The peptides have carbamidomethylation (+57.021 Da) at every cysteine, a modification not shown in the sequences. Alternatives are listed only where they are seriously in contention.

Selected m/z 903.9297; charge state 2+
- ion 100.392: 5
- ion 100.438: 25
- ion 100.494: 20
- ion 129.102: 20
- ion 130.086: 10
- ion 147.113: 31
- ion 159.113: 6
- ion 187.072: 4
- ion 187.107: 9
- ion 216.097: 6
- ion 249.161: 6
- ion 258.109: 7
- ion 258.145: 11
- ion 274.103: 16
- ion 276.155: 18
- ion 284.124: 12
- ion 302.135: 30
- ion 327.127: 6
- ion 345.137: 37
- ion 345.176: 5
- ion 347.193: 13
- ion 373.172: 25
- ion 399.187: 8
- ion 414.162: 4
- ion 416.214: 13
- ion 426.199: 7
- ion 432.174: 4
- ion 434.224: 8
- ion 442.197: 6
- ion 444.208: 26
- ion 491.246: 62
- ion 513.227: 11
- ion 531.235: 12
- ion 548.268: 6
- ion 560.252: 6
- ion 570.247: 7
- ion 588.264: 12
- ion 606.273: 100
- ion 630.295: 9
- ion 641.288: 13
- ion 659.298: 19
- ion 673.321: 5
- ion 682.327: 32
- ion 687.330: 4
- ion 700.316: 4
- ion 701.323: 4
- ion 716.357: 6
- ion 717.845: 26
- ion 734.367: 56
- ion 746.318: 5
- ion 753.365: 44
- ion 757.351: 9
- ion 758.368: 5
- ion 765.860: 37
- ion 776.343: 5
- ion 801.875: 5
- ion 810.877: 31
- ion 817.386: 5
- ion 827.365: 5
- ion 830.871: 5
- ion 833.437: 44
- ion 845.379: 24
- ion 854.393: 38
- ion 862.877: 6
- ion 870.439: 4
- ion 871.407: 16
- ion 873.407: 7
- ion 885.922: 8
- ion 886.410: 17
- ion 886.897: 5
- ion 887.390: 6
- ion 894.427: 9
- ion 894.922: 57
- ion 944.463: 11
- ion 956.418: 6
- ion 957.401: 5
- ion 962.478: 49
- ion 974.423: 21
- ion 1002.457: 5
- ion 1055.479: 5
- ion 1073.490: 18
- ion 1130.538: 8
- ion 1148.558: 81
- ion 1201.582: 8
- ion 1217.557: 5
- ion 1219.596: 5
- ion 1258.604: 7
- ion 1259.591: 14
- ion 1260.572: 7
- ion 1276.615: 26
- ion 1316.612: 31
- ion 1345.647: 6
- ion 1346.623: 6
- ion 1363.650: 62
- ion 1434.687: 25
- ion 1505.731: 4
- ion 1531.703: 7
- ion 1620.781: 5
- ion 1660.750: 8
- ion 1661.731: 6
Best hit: VSDAASQWEVKDGSAEK (high, 99%)
Calculated monoisotopic mass: 1805.8432 Da
Share of listed intensity explained: 83%
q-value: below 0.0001
Peak annotations: 147.113: y1, 276.155: y2, 347.193: y3, 434.224: y4, 491.246: y5, 606.273: y6, 734.367: y7, 833.437: y8, 962.478: y9, 1148.558: y10, 1276.615: y11, 1363.650: y12, 682.327: y12^2+, 1434.687: y13, 717.845: y13^2+, 1505.731: y14, 753.365: y14^2+, 810.877: y15^2+, 854.393: y16^2+, 187.107: b2, 302.135: b3, 373.172: b4, 444.208: b5, 531.235: b6, 659.298: b7, 845.379: b8, 974.423: b9, 1073.490: b10, 1201.582: b11, 1316.612: b12, 1531.703: b15, 1660.750: b16, 830.871: b16^2+, 129.102: y1-H2O, 130.086: y1-NH3, 258.145: y2-H2O, 416.214: y4-H2O, 588.264: y6-H2O, 716.357: y7-H2O, 944.463: y9-H2O, 1130.538: y10-H2O, 1258.604: y11-H2O, 1259.591: y11-NH3, 630.295: y11-NH3^2+, 1345.647: y12-H2O, 1346.623: y12-NH3, 673.321: y12-H2O^2+, 801.875: y15-H2O^2+, 284.124: b3-H2O, 426.199: b5-H2O, 513.227: b6-H2O, 641.288: b7-H2O, 827.365: b8-H2O, 956.418: b9-H2O, 957.401: b9-NH3, 1055.479: b10-H2O, 757.351: b15-H2O^2+, 159.113: a2, 345.176: a4, 817.386: a8, 894.922: p-H2O^2+, 187.072: internal DA, 216.097: internal SQ, 258.109: internal DAA, 274.103: internal SDA, 345.137: internal SDAA

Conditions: The protease here was trypsin. Spectra were recorded on Orbitrap Exploris 480 using HCD fragmentation.